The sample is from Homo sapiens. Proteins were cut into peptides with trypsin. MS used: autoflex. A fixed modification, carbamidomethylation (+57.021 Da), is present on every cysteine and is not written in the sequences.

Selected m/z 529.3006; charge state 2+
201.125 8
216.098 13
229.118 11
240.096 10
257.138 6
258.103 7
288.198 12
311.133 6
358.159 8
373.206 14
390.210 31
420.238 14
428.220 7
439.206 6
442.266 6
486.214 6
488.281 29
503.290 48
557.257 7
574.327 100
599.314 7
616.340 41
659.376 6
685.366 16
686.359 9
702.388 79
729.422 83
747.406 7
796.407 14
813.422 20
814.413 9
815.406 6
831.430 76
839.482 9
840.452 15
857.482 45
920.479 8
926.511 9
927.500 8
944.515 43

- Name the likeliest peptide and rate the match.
  ISQLQAELR 99%

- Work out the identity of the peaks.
  * 729.422 = y6
* 857.482 = y7
* 944.515 = y8
* 616.340 = y5
* 488.281 = y4
* 840.452 = y7-NH3
* 420.238 = y7-H2O^2+
* 288.198 = y2
* 839.482 = y7-H2O
* 926.511 = y8-H2O
* 201.125 = b2
* 927.500 = y8-NH3
* 599.314 = y5-NH3
* 442.266 = b4
Probably mixed in: DLEQAISQR/2 at m/z 530.27, with b2 229.118, b3 358.159, y3 390.210, y4 503.290, b5 557.257, y5 574.327, y6 702.388, y7 831.430